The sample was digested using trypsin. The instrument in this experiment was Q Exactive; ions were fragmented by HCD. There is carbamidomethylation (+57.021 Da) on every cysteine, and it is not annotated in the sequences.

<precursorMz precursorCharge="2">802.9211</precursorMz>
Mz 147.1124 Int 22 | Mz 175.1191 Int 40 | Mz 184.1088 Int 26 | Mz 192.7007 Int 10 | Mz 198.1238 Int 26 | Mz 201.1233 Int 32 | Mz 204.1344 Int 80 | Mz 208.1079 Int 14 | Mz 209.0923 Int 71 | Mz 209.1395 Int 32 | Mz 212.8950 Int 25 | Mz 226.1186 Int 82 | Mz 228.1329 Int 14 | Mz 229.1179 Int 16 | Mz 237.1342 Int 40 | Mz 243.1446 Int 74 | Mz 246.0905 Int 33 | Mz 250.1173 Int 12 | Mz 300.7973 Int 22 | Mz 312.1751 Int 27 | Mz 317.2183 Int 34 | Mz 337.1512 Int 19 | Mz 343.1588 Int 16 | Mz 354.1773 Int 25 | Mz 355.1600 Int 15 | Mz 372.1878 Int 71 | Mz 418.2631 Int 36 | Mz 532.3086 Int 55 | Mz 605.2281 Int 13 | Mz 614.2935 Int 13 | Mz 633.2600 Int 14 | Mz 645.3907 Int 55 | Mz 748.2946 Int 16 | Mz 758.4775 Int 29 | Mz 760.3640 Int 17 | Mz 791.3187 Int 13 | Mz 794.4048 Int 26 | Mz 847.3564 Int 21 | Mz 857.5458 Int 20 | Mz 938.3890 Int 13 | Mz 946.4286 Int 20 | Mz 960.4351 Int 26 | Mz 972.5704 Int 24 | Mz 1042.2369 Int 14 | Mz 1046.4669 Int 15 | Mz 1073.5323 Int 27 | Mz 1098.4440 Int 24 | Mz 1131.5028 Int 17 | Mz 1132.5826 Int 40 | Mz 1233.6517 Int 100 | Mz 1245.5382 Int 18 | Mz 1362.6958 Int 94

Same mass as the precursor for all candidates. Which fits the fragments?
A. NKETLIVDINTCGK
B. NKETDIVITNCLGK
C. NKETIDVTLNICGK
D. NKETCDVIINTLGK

Final answer: D, NKETCDVIINTLGK. Tally of matched b and y ions: 7 for A, 8 for B, 7 for C and 18 for D.

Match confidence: 99%
Identified fragments:
y1: 147.1124
y2: 204.1344
y3: 317.2183
y4: 418.2631
y5: 532.3086
y6: 645.3907
y7: 758.4775
y8: 857.5458
y9: 972.5704
y11: 1233.6517
y12: 1362.6958
b2: 243.1446
b3: 372.1878
b5: 633.2600
b6: 748.2946
b7: 847.3564
b8: 960.4351
b9: 1073.5323
b2-17: 226.1186
b3-18: 354.1773
b3-17: 355.1600
prec-17(2+): 794.4048
int. IN: 228.1329